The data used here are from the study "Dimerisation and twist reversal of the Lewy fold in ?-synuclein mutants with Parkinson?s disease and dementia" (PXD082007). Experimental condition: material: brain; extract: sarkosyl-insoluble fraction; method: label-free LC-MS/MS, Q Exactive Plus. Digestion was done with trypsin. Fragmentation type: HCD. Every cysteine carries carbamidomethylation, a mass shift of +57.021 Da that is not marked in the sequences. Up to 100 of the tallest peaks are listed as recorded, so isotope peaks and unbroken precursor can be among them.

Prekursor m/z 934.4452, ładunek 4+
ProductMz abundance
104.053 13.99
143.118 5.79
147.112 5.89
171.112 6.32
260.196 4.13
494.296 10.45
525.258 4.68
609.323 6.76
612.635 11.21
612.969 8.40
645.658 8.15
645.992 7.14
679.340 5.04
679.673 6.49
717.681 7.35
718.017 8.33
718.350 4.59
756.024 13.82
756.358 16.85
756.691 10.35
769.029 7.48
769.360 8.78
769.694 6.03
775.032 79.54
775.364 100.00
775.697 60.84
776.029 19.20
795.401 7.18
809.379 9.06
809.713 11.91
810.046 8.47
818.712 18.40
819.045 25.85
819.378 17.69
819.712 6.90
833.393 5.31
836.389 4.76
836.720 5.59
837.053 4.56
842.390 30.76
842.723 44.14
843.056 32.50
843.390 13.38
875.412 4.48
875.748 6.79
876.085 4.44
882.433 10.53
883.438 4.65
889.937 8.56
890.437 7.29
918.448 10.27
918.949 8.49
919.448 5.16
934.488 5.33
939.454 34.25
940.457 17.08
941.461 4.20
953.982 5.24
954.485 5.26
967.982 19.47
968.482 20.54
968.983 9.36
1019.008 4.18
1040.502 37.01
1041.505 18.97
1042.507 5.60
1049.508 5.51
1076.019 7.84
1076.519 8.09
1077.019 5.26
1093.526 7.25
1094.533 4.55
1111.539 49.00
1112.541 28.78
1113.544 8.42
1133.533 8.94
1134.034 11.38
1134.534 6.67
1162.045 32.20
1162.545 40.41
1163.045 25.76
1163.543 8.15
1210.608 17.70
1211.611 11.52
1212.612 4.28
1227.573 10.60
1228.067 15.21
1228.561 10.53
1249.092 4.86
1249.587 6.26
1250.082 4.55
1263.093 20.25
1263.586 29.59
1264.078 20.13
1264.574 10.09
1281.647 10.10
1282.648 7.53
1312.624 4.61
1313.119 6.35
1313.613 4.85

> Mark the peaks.
104.053 = imm M, 143.118 = LG-CO internal, 147.112 = y1, 171.112 = LG internal, 260.196 = y2, 494.296 = y4, 525.258 = b11(2+), 609.323 = y5, 612.635 = b18(3+), 612.969 = b18(3+) isotope, 645.658 = b19(3+), 645.992 = b19(3+) isotope, 679.340 = b20(3+), 679.673 = b20(3+) isotope, 717.681 = b21(3+), 718.017 = b21(3+) isotope, 718.350 = b21(3+) 2nd isotope, 756.024 = b22(3+), 756.358 = b22(3+) isotope, 756.691 = b22(3+) 2nd isotope, 775.032 = b23(3+), 775.364 = b23(3+) isotope, 775.697 = b23(3+) 2nd isotope, 776.029 = b23(3+) 3rd isotope, 795.401 = y6, 818.712 = b24(3+), 819.045 = b24(3+) isotope, 819.378 = b24(3+) 2nd isotope, 819.712 = b24(3+) 3rd isotope, 833.393 = b16(2+), 842.390 = b25(3+), 842.723 = b25(3+) isotope, 843.056 = b25(3+) 2nd isotope, 843.390 = b25(3+) 3rd isotope, 875.412 = b26(3+), 875.748 = b26(3+) isotope, 876.085 = b26(3+) 2nd isotope, 882.433 = y7, 883.438 = y7 isotope, 889.937 = b17(2+), 890.437 = b17(2+) isotope, 918.448 = b18(2+), 918.949 = b18(2+) isotope, 919.448 = b18(2+) 2nd isotope, 939.454 = y8, 940.457 = y8 isotope, 941.461 = y8 2nd isotope, 967.982 = b19(2+), 968.482 = b19(2+) isotope, 968.983 = b19(2+) 2nd isotope, 1040.502 = y9, 1041.505 = y9 isotope, 1042.507 = y9 2nd isotope, 1049.508 = b11, 1076.019 = b21(2+), 1076.519 = b21(2+) isotope, 1077.019 = b21(2+) 2nd isotope, 1093.526 = y31(3+), 1111.539 = y10, 1112.541 = y10 isotope, 1113.544 = y10 2nd isotope, 1133.533 = b22(2+), 1134.034 = b22(2+) isotope, 1134.534 = b22(2+) 2nd isotope, 1162.045 = b23(2+), 1162.545 = b23(2+) isotope, 1163.045 = b23(2+) 2nd isotope, 1163.543 = b23(2+) 3rd isotope, 1210.608 = y11, 1211.611 = y11 isotope, 1212.612 = y11 2nd isotope, 1227.573 = b24(2+), 1228.067 = b24(2+) isotope, 1228.561 = b24(2+) 2nd isotope, 1263.093 = b25(2+), 1263.586 = b25(2+) isotope, 1264.078 = b25(2+) 2nd isotope, 1264.574 = b25(2+) 3rd isotope, 1281.647 = y12, 1282.648 = y12 isotope, 1312.624 = b26(2+), 1313.119 = b26(2+) isotope, 1313.613 = b26(2+) 2nd isotope

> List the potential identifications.
GDRAGVLAGHDNRVSCLGVTDDGMAVATGSWDSFLK
Match confidence: near certain, 99%

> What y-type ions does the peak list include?
y1, y2, y4, y5, y6, y7, y8, y9, y10, y11, y12 and y31.